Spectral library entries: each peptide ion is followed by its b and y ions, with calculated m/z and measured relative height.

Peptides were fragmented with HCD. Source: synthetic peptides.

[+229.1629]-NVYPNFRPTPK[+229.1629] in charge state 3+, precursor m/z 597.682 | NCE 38
237.168 [5] y2 2+
336.218 [3] y4 2+
344.213 [26] b1
376.276 [9] y1
414.269 [1] y5 2+
443.282 [38] b2
473.328 [61] y2
487.803 [5] y6 2+
560.809 [30] b7 2+
574.376 [7] y3
593.351 [20] y8 2+
606.345 [60] b3
659.859 [2] b9 2+
671.429 [48] y4
674.882 [16] y9 2+
724.417 [10] y10 2+
817.441 [100] b5
964.509 [5] b6
1185.694 [7] y8

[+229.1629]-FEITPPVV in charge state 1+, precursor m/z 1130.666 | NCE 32
217.155 [1] y2
314.207 [11] y3
377.239 [13] b1
411.260 [73] y4
506.281 [67] b2
512.308 [2] y5
619.365 [60] b3
720.413 [100] b4
817.466 [5] b5
1013.587 [7] b7

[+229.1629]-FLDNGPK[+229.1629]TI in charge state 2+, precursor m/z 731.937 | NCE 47
377.239 [100] b1
490.323 [27] b2
590.407 [4] y3
605.350 [87] b3
615.866 [4] b7 2+
687.460 [23] y4
719.393 [24] b4
744.482 [21] y5
776.414 [21] b5
858.525 [10] y6
873.467 [4] b6
973.552 [8] y7
1086.636 [3] y8

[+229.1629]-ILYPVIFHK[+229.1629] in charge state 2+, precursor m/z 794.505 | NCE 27
343.254 [52] b1
376.276 [30] y1
456.338 [56] b2
485.308 [8] y6 2+
513.335 [24] y2
566.839 [7] y7 2+
619.402 [100] b3
623.381 [7] y8 2+
660.403 [24] y3
716.454 [11] b4
773.487 [12] y4
815.523 [11] b5
872.556 [4] y5
928.607 [11] b6
969.608 [75] y6
1075.675 [9] b7
1132.672 [22] y7
1212.734 [8] b8
1245.756 [22] y8

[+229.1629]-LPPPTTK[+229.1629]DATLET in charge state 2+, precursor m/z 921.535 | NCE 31
343.254 [100] b1
440.307 [9] b2
653.359 [2] y10 2+
654.900 [6] b8 2+
690.419 [2] b9 2+
701.885 [17] y11 2+
740.942 [3] b10 2+
750.411 [55] y12 2+
797.484 [2] b11 2+
862.006 [4] b12 2+
1006.562 [1] y7
1305.710 [5] y10
1402.763 [6] y11
1499.815 [20] y12

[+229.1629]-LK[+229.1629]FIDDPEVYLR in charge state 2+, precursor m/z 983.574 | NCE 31
175.119 [7] y1
343.254 [3] b1
451.266 [1] y3
550.335 [8] y4
595.863 [5] b6 2+
700.512 [5] b2
708.911 [3] b8 2+
758.445 [4] b9 2+
776.430 [100] y6
812.451 [2] y11 2+
839.976 [3] b10 2+
847.581 [3] b3
891.457 [16] y7
896.518 [2] b11 2+
960.665 [2] b4
1006.484 [1] y8
1075.692 [20] b5
1190.719 [77] b6
1266.636 [3] y10
1416.814 [3] b8

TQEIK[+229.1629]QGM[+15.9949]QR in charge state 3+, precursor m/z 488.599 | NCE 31
175.119 [11] y1
230.114 [47] b2
303.178 [2] y2
359.156 [22] b3
415.253 [4] b5 2+
450.213 [4] y3
472.240 [3] b4
496.779 [50] y6 2+
507.234 [23] y4
553.321 [40] y7 2+
617.842 [100] y8 2+
635.293 [18] y5
681.872 [8] y9 2+

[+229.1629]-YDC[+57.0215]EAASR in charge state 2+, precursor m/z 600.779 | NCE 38
175.119 [80] y1
262.151 [12] y2
333.188 [9] y3
393.234 [23] b1
404.225 [64] y4
508.260 [80] b2
533.268 [12] y5
668.291 [31] b3
693.298 [100] y6
797.334 [85] b4
808.325 [32] y7
868.371 [58] b5
939.408 [39] b6
1026.440 [25] b7

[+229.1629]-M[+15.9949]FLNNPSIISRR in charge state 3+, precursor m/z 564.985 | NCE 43
166.114 [2] y2 2+
175.119 [100] y1
209.630 [2] y3 2+
266.172 [4] y4 2+
322.714 [7] y5 2+
331.220 [4] y2
366.230 [5] y6 2+
377.206 [24] b1
414.756 [48] y7 2+
418.252 [12] y3
471.778 [7] y8 2+
524.274 [32] b2
528.799 [6] y9 2+
531.336 [15] y4
585.341 [4] y10 2+
637.358 [11] b3
644.420 [11] y5
658.875 [10] y11 2+
731.452 [8] y6
751.401 [11] b4
828.505 [10] y7
865.444 [8] b5

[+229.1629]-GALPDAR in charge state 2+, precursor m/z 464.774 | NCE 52
175.119 [65] y1
246.156 [100] y2
287.192 [30] b1
358.229 [56] b2
458.236 [3] y4
471.313 [22] b3
683.393 [3] b5

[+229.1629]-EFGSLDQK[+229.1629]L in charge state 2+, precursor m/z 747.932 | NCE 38
359.213 [85] b1
489.360 [22] y2
506.281 [27] b2
563.303 [19] b3
617.418 [90] y3
650.335 [28] b4
682.385 [33] b8 2+
732.445 [23] y4
763.419 [14] b5
845.529 [8] y5
878.446 [100] b6
932.561 [8] y6
989.583 [21] y7
1006.504 [14] b7
1136.651 [31] y8

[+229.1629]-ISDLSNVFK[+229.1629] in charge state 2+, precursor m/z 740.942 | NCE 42
343.254 [49] b1
376.276 [60] y1
430.286 [17] b2
523.344 [50] y2
545.313 [100] b3
622.413 [14] y3
658.397 [17] b4
736.456 [10] y4
745.429 [16] b5
823.488 [13] y5
859.472 [32] b6
936.572 [14] y6
958.541 [14] b7
1051.599 [3] y7
1105.609 [4] b8
1138.631 [11] y8

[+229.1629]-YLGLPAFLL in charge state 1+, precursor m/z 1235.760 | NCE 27
393.234 [9] b1
506.318 [16] b2
560.344 [15] y5
563.339 [24] b3
673.428 [2] y6
676.423 [100] b4
773.476 [3] b5
843.534 [2] y8
844.513 [16] b6
991.581 [35] b7
1104.666 [29] b8